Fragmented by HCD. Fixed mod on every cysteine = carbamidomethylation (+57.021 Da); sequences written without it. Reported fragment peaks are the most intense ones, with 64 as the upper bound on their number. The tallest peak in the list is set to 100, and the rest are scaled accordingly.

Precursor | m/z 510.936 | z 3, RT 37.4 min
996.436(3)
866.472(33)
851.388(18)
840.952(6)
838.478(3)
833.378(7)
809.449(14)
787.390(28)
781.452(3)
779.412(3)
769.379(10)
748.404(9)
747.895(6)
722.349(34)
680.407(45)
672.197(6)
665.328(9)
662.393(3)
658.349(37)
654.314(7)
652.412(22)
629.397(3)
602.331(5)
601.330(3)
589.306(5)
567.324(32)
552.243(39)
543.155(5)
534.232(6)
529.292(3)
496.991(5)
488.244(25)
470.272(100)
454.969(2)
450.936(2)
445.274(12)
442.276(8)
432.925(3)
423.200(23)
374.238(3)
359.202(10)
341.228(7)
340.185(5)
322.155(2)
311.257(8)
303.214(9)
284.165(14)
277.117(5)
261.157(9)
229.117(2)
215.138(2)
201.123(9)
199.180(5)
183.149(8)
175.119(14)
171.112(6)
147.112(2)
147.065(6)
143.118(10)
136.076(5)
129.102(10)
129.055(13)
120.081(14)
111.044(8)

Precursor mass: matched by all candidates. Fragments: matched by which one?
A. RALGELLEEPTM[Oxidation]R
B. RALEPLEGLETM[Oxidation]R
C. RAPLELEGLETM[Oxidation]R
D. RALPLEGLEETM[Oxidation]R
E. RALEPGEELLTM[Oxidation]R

B, namely RALEPLEGLETM[Oxidation]R. A count of matched b and y ions gives 4 for A, 14 for B, 12 for C, 7 for D and 7 for E.

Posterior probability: 0.99
What each peak is: 143.118 internal GL-CO | 171.112 internal GL | 175.119 y(1) | 284.165 b(5)²⁺ | 322.155 y(2) | 340.185 internal LEP | 341.228 b(3) | 359.202 y(3)-CH4SO | 423.200 y(3) | 442.276 a(4) | 470.272 b(4) | 488.244 y(4)-CH4SO | 534.232 y(4)-H2O | 552.243 y(4) | 567.324 b(5) | 601.330 y(5)-CH4SO | 652.412 a(6) | 658.349 y(6)-CH4SO | 662.393 b(6)-H2O | 665.328 y(5) | 680.407 b(6) | 722.349 y(6) | 781.452 a(7) | 787.390 y(7)-CH4SO | 809.449 b(7) | 833.378 y(7)-H2O | 838.478 a(8) | 851.388 y(7) | 866.472 b(8)